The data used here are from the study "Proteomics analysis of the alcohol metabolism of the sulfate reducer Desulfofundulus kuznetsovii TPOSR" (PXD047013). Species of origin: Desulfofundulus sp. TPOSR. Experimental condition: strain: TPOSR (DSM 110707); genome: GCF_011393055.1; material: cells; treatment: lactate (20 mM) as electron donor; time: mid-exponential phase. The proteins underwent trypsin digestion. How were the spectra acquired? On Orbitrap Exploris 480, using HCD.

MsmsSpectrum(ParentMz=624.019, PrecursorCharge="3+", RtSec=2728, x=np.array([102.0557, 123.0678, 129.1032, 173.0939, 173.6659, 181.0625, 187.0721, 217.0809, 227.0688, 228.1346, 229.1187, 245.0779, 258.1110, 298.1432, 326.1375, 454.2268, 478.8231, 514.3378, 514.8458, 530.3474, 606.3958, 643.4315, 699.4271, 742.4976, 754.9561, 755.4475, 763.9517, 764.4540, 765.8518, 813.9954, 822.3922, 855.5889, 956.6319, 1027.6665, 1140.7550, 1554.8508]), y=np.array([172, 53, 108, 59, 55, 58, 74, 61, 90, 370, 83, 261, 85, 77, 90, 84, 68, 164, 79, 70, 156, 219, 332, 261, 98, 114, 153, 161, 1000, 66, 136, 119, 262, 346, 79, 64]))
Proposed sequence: EDVEGEALATLVLNKLR, 99%
Modified residues: none | Theoretical neutral mass: 1869.0207 Da | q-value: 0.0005 | Precursor neutral mass: 1869.035 Da | Cleavage: one end was not made by the enzyme | Residues whose order the peaks leave open: E1-D2, G5-E6, N14-R17
Interpreted peaks:
530.3474	y4+
643.4315	y5+
742.4976	y6+
855.5889	y7+
956.6319	y8+
478.8231	y8++
1027.6665	y9+
514.3378	y9++
1140.7550	y10+
606.3958	y11++
699.4271	y13++
763.9517	y14++
245.0779	b2+
754.9561	y14-H2O++
755.4475	y14-NH3++
227.0688	b2-H2O+
326.1375	b3-H2O+
102.0557	a1+
217.0809	a2+
173.0939	int. AT
187.0721	int. EG
228.1346	int. LN
229.1187	int. VE
258.1110	int. GEA
764.4540	y14++ isotope